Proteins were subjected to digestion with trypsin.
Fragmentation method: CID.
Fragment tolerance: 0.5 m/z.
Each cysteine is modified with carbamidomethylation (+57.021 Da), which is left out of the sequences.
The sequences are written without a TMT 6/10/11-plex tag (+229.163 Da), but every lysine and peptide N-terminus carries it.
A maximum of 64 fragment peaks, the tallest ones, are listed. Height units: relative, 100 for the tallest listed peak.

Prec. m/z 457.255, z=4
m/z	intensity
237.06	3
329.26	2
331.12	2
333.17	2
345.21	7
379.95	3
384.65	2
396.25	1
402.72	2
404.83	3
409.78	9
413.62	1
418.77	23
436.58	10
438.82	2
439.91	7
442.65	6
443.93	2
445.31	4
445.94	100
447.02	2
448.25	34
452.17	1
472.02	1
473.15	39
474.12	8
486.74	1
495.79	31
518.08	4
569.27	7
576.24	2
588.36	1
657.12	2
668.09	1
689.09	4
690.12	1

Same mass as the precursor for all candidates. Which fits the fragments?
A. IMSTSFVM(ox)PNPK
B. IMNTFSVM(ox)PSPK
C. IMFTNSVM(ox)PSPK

Chosen: B (IMNTFSVM(ox)PSPK). Matched b and y fragment ions: 3 for A, 10 for B and 8 for C.

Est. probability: 0.99
Ions assigned:
473.15,y2 +PK
237.06,y2++
495.79,y7++
569.27,y8++ +F
689.09,b4
418.77,b5++ +F
445.94,a2
690.12,b4 M+1